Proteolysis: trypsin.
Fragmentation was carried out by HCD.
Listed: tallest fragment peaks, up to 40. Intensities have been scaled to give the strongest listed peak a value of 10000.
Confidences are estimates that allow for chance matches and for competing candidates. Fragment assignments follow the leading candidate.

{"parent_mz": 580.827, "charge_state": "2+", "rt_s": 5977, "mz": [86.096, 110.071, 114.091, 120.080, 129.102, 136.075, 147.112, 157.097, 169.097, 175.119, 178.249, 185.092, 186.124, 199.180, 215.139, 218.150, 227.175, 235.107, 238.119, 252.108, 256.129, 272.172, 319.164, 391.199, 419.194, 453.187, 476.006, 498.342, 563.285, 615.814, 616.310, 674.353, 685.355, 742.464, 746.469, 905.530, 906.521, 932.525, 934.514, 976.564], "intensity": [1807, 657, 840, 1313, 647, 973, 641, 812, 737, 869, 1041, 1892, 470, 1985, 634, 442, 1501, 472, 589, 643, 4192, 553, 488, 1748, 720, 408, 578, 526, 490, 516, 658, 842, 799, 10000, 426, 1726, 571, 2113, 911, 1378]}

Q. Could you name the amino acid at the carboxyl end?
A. Arginine, i.e. R.

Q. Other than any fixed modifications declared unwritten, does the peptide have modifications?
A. No reportable modification.

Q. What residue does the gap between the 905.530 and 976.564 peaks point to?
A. The gap comes to 71.034. The residue that fits is alanine (A), residue mass 71.037.

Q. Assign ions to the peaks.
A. y1 at 175.12, y4 at 498.34, y6 at 742.46, y7 at 905.53, y8 at 976.56, b2 at 185.09, b3 at 256.13, b4 at 419.19, b3-18 at 238.12, a2 at 157.10, a4 at 391.20, PA internal at 169.10, LL-28 internal at 199.18, LL internal at 227.18, AY internal at 235.11, imm L/I at 86.10, imm F at 120.08, imm Y at 136.08

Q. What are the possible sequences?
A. SPAYPFPLLR
Estimated confidence: 99%
Not ruled out: nothing close

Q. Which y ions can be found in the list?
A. y1, y4, y6, y7 and y8.